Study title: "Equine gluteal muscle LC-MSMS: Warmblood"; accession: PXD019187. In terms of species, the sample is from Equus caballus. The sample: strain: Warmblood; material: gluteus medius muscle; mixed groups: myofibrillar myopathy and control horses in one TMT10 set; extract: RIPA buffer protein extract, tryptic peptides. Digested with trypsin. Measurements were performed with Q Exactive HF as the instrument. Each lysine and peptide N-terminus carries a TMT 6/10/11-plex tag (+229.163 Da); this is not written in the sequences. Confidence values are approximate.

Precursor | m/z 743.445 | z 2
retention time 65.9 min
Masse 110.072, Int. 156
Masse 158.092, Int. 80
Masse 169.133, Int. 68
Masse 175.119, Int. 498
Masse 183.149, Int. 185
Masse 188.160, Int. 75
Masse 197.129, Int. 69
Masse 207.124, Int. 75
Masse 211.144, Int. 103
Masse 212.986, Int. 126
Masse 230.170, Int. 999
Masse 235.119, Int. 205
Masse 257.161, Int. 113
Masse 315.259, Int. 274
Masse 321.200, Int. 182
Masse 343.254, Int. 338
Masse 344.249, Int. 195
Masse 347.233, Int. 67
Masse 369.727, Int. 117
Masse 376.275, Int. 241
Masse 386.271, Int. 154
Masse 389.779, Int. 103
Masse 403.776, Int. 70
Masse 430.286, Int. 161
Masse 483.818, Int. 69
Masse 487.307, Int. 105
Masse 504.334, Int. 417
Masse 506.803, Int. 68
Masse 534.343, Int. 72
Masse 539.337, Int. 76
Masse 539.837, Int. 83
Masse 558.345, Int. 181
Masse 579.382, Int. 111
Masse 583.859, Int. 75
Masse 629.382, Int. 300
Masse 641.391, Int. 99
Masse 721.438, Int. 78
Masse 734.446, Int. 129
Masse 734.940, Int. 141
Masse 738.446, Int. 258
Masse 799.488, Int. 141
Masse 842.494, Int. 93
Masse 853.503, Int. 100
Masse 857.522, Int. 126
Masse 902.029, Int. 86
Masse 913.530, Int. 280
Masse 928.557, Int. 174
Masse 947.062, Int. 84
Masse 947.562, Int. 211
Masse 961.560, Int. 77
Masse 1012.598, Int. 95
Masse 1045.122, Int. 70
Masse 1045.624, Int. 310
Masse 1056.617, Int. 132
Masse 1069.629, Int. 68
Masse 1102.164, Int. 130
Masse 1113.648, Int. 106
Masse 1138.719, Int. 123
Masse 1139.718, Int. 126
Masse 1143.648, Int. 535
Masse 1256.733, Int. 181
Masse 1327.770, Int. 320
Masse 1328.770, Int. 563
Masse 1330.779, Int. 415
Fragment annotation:
175.119 → y1 +R
857.522 → y8
928.557 → y9 +A
1056.617 → y10 +Q
1143.648 → y11 +S
343.254 → b1 +L
430.286 → b2 +S
558.345 → b3 +Q
629.382 → b4 +A
799.488 → b6 +LG
913.530 → b7 +N
1012.598 → b8 +V
1113.648 → b9 +T
158.092 → y1-NH3
257.161 → y2-NH3
315.259 → a1
734.446 → p-H2O 2+
734.940 → p-NH3 2+
230.170 → tag ion
Sequences that fit: {"LSQALGNVTVVR": 0.99}
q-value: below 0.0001
Source protein: ATP-dependent (S)-NAD(P)H-hydrate dehydratase (NAXD, A0A9L0TIJ1)
Protein's organism: Equus caballus
Observed mass: 1484.875 Da
Residues the ladder does not order: L5-G6